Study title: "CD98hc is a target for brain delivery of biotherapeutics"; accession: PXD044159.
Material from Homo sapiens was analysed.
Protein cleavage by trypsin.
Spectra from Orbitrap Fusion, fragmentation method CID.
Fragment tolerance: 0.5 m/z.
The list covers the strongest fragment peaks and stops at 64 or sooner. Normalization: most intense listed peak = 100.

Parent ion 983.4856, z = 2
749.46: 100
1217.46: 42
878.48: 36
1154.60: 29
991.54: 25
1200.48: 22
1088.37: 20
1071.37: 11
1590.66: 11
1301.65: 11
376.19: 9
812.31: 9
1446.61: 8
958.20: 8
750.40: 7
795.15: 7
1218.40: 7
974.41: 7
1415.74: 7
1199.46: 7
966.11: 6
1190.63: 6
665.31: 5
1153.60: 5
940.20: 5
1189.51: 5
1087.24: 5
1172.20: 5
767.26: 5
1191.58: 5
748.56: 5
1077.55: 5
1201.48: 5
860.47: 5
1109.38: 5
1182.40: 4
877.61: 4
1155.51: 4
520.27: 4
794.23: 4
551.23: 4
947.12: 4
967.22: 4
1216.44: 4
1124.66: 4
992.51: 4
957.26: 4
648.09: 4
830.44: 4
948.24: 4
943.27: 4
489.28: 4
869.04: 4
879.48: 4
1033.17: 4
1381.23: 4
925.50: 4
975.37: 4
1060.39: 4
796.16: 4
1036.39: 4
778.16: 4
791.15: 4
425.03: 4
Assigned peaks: y1 +K[TMT6plex] 376.19; y2 +L 489.28; y4 +PY 749.46; y5 +E 878.48; y6 +L 991.54; y7 +Y 1154.60; y8 +F 1301.65; y9 +N 1415.74; b4 551.23; b5 +N 665.31; b6 +F 812.31; b7 +Y 975.37; b8 +L 1088.37; b9 +E 1217.46; b12 +PYL 1590.66; y5-H2O 860.47; b5-NH3 648.09; b6-H2O 794.23; b6-NH3 795.15; b7-H2O 957.26; b8-NH3 1071.37; b9-H2O 1199.46; b9-NH3 1200.48; a8 1060.39; a9 1189.51; y4 isotope 750.40; b6-NH3 isotope 796.16; y5 isotope 879.48; y6 isotope 992.51; y7 isotope 1155.51; b9-NH3 isotope 1201.48; b9 isotope 1218.40
Best hit: YEEENFYLEPYLK[TMT6plex] [99%]
Formula: C91[13C]4H133N16[15N]O28
Intensity explained: 74%
Bonds covered: 8 of 12
Source protein: Cytochrome b-c1 complex subunit 7 (UQCRB, P14927)
Position in protein: 84-96
Species: Homo sapiens
Observed mass: 1964.957 Da
Stretches of unproven order: Y1-E4, P10-Y11